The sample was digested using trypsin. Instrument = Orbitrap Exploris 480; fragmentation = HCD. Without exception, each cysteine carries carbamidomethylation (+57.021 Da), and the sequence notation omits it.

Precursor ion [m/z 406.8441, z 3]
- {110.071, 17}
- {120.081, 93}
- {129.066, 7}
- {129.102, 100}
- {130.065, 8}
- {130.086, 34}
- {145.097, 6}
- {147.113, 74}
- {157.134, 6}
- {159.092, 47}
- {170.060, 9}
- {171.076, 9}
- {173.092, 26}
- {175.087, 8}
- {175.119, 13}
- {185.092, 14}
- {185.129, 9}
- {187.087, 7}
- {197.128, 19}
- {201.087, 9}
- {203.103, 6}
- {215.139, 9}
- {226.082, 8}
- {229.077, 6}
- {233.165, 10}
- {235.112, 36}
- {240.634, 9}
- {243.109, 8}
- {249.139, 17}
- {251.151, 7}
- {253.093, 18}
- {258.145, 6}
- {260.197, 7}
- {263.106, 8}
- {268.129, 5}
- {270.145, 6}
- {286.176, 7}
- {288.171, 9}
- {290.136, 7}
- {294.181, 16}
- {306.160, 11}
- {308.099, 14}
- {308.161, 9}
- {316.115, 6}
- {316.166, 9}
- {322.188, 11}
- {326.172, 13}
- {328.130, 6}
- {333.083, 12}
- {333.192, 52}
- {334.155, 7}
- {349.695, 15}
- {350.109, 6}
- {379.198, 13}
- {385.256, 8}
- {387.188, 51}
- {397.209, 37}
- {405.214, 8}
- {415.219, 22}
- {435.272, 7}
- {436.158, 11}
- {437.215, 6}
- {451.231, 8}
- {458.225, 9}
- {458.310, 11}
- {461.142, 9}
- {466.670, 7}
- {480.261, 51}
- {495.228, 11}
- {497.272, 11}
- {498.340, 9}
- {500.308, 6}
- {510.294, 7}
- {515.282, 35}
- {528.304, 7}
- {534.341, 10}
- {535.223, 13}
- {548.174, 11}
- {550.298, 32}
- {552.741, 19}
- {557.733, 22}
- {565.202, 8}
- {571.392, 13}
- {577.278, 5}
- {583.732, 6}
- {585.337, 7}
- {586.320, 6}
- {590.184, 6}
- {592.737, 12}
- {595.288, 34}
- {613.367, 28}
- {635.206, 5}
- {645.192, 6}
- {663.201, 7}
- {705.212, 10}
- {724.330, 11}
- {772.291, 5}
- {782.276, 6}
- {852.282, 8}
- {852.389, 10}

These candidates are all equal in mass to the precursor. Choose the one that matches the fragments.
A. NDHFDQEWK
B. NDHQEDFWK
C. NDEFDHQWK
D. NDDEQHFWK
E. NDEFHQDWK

B, that is, NDHQEDFWK.

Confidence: 0.99
Assignments: 110.071 imm. H; 120.081 imm. F; 129.102 y1-H2O; 130.086 y1-NH3; 147.113 y1; 159.092 imm. W; 240.634 y3++; 316.166 y2-NH3; 333.192 y2; 350.109 b3-NH3; 480.261 y3; 495.228 y7++; 552.741 y8++; 577.278 y4-H2O; 595.288 y4; 724.330 y5; 852.389 y6